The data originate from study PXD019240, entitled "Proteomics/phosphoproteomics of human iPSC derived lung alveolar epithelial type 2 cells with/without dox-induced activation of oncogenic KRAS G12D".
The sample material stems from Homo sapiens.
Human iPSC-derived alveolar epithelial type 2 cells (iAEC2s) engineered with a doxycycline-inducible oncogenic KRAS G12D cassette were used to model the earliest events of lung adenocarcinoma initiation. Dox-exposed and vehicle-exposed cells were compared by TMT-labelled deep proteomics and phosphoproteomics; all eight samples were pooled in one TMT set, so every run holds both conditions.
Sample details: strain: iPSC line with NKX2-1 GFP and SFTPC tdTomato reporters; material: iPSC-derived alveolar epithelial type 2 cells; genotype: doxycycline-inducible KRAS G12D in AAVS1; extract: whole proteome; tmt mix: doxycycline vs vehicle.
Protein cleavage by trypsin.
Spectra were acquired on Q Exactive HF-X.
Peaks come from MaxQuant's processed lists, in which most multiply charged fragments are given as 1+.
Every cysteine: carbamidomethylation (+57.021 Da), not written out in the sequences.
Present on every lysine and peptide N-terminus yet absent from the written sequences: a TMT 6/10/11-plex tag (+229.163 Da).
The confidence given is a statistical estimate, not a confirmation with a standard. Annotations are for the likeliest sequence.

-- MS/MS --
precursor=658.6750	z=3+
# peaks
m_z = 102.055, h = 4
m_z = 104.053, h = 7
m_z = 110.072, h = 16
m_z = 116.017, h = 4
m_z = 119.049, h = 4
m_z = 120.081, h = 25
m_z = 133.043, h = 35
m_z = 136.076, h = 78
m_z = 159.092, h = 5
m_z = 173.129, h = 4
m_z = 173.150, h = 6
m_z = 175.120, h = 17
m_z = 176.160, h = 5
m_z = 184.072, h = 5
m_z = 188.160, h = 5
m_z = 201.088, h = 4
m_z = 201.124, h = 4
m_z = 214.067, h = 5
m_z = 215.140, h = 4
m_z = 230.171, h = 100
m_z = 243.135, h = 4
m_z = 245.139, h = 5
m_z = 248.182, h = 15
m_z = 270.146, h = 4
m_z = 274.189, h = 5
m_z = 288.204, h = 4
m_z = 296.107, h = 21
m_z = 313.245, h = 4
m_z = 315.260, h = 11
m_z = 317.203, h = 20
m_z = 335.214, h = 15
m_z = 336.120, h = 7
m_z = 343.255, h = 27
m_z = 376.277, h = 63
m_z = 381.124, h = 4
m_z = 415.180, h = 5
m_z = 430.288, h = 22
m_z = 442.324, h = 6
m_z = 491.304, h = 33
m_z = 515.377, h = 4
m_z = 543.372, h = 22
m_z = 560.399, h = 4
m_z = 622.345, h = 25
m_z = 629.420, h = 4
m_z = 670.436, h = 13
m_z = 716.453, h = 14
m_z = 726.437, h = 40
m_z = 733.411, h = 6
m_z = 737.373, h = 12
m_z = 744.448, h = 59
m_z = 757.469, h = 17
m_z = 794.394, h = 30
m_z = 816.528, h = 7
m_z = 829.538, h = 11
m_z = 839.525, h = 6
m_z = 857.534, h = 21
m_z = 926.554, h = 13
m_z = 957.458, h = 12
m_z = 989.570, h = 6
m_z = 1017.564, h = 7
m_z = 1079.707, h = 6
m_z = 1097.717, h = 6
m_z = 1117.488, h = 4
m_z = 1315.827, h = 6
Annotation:
- 104.053: immonium M
- 133.043: immonium C(cam)
- 136.076: immonium Y
- 173.129: internal SL-CO
- 201.124: internal SL
- 230.171: intact tag
- 315.260: a1
- 336.120: internal YGD
- 343.255: b1
- 376.277: y1
- 381.124: internal CYG
- 430.288: b2
- 491.304: y2
- 515.377: a3
- 543.372: b3
- 622.345: y3
- 716.453: a5
- 726.437: b5-H2O
- 737.373: y4
- 744.448: b5
- 794.394: y5
- 829.538: a6
- 839.525: b6-H2O
- 857.534: b6
- 957.458: y6
- 989.570: a7
- 1017.564: b7
- 1117.488: y7
Plausible peptides:
1. ISLNSLCYGDMDK	confident, 99%
Mods: only the fixed ones
Chemical formula: C79[13C]8H142N18[15N]2O27S2
Monoisotopic mass: 1973.0004 Da
Mass error: +1.4 ppm
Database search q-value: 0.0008
Source protein: Copine-3 (CPNE3, O75131)
Species: Homo sapiens
Residues the ladder does not order: N4-S5